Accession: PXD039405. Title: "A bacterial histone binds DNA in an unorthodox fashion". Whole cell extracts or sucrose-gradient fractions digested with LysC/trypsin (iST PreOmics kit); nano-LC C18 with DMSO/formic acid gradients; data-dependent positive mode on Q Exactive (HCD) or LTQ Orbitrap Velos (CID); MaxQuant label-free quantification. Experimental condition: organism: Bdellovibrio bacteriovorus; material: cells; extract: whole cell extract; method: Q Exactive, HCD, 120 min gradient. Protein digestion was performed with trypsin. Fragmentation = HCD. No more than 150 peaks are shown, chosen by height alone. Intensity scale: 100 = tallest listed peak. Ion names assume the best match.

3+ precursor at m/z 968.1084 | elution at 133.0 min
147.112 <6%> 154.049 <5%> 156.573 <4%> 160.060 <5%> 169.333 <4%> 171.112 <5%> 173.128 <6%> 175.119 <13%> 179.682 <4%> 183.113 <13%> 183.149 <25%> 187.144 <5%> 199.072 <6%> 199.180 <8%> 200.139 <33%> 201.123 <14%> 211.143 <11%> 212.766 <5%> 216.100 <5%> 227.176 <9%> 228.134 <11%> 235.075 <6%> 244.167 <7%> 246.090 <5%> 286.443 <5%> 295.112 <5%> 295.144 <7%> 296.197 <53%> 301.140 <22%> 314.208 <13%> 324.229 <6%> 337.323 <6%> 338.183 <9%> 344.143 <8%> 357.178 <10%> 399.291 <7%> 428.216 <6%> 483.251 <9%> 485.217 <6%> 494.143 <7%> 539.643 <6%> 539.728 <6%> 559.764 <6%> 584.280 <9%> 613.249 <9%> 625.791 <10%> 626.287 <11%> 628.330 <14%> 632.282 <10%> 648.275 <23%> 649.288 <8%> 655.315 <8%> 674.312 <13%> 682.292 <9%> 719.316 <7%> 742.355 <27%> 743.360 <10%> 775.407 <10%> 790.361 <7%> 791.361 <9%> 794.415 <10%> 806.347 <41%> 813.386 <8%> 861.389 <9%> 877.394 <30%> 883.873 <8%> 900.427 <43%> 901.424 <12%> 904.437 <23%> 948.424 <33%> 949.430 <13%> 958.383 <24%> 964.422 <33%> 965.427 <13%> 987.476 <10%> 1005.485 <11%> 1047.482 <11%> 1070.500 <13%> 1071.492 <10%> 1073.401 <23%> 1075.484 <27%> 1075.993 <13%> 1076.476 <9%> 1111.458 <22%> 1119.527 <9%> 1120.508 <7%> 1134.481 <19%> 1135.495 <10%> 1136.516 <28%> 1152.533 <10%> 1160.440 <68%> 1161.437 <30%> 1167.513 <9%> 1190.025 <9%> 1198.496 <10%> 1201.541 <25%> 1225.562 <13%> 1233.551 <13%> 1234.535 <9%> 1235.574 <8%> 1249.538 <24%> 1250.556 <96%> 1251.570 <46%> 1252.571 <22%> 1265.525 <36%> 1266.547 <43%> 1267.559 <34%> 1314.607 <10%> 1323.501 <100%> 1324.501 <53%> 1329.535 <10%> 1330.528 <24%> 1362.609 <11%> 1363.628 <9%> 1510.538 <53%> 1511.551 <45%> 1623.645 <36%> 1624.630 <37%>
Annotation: b2 171.112; y1 175.119; internal PLI 324.229; y2 338.183; y3 485.217; y4-64 584.280; b6 628.330; y4 648.275; y5-64 655.315; y5 719.316; y6-64 742.355; y6-64 13C 743.360; b7 775.407; y6 806.347; y7-64 813.386; y7 877.394; b8 904.437; y8 964.422; y8 13C 965.427; b9-18 987.476; b9 1005.485; y9 1111.458; y10-64 1134.481; b10 1136.516; y10 1198.496; b11-17 1233.551; b11 1250.556; b11 13C 1251.570; b11 13C2 1252.571; y11-64 1265.525; y21^2 1266.547; y11 1329.535
Candidate peptides:
#1 IGISQEFETMNPLIMSM[Oxidation]SASAYM[Oxidation]YR 0.98
Modified residues: oxidation on M17 and oxidation on M23
Chemical formula: C125H196N30O41S4
Explained intensity: 33%
Bonds covered: 19 of 24
Protein: ABC transporter substrate-binding protein (B9G79_08215, A0A1Z3N7X4)
Residues: 32-56
Organism: Bdellovibrio bacteriovorus
Observed mass: 2901.303 Da